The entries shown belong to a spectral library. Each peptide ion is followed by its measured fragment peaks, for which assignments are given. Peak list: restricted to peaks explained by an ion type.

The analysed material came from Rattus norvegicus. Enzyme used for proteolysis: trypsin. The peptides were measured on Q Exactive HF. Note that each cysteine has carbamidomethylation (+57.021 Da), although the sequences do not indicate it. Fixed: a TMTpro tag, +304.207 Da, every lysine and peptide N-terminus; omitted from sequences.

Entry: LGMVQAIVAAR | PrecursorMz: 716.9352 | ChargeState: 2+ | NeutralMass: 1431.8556
# ProductMz	rel. int.	assignment
1432.8618	1.000	parent
1015.5708	0.159	y10
904.5236	0.148	b6
175.1188	0.085	y1
833.4867	0.069	b5
418.2981	0.063	b1
606.3600	0.052	b3
705.4285	0.046	b4
1017.6085	0.045	b7
390.3033	0.038	a1
305.2141	0.035	intact tag
827.5096	0.035	y8
958.5484	0.032	y9
728.4409	0.030	y7
475.3196	0.024	b2
600.3813	0.019	y6
317.1928	0.017	y3
1116.6814	0.016	b8
416.2613	0.016	y4
158.0923	0.016	y1-17
1187.7150	0.014	b9
300.1663	0.013	y3-17
229.1292	0.011	y2-17
529.3463	0.011	y5
//
Probability: 0.99

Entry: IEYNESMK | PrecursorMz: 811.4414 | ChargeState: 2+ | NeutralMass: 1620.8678
# ProductMz	rel. int.	assignment
1621.8722	1.000	parent
451.3195	0.223	y1
418.2981	0.215	b1
547.3405	0.202	b2
953.4887	0.190	b5
305.2142	0.185	intact tag
669.3921	0.182	y3
1204.5826	0.181	y7
1040.5212	0.154	b6
390.3032	0.130	a1
912.4772	0.128	y5
1075.5406	0.127	y6
824.4462	0.126	b4
710.4041	0.113	b3
582.3599	0.097	y2
798.4340	0.092	y4
1171.5627	0.081	b7
925.4935	0.051	a5
1153.5510	0.048	b7-18
136.0755	0.039	immonium Y
1022.5106	0.039	b6-18
682.4099	0.036	a3
802.4352	0.033	parent-18^2
1012.5272	0.029	a6
519.3451	0.029	a2
1143.5652	0.028	a7
1186.5714	0.027	y7-18
796.4508	0.019	a4
895.4511	0.018	y5-17
780.4251	0.017	y4-18
1187.5507	0.012	y7-17
//
Probability: 0.99

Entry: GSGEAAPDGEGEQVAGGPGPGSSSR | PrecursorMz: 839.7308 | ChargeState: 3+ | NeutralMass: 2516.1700
# ProductMz	rel. int.	assignment
777.4058	1.000	b6
929.4429	0.633	y11
858.4056	0.512	y10
706.3690	0.350	b5
744.3633	0.308	y8
1028.5111	0.208	y12
635.3320	0.178	b4
801.3845	0.173	y9
399.1508	0.117	int. PDGE
1156.5698	0.109	y13
1175.5490	0.106	b10
989.4858	0.099	b8
1361.6154	0.086	b12
585.2144	0.083	int. PDGEGE
590.2891	0.083	y6
749.4116	0.080	a6
1342.6320	0.073	y15
270.1084	0.060	int. PDG
1740.7731	0.053	y19
187.0713	0.049	int. GE
213.0870	0.045	int. PD
456.1724	0.041	int. PDGEG
647.3109	0.041	y7
315.1299	0.038	int. GEQ
759.3962	0.036	b6-18
1232.5695	0.035	b11
175.1188	0.034	y1
1046.5074	0.034	b9
1471.6643	0.034	y16
1588.7404	0.032	b14
349.1827	0.031	y3
1139.5446	0.027	y13-17
678.3731	0.027	a5
727.3359	0.026	y8-17
262.1510	0.026	y2
1489.6692	0.025	b13
436.2144	0.023	y4
1138.5579	0.023	y13-18
911.4310	0.022	y11-18
1285.6143	0.020	y14
200.1394	0.019	int. QV-28
1528.6976	0.019	y17
295.6480	0.018	y6^2
362.2359	0.017	b1
841.3803	0.017	y10-17
1722.7571	0.017	y19-18
784.3620	0.017	y9-17
607.3372	0.016	a4
506.2893	0.016	b3
228.1343	0.015	int. QV
258.1085	0.014	int. EQ
297.1192	0.014	int. GEQ-18
449.2664	0.014	b2
240.0978	0.013	int. EQ-18
269.1221	0.013	int. GGPG
1325.6125	0.013	y15-17
159.0764	0.013	int. GE-28
493.2364	0.012	y5
373.1349	0.012	int. GEGE
401.1951	0.012	y9^2
912.4186	0.011	y11-17
155.0814	0.010	int. GP
302.0984	0.010	int. DGE
//
Probability: 0.99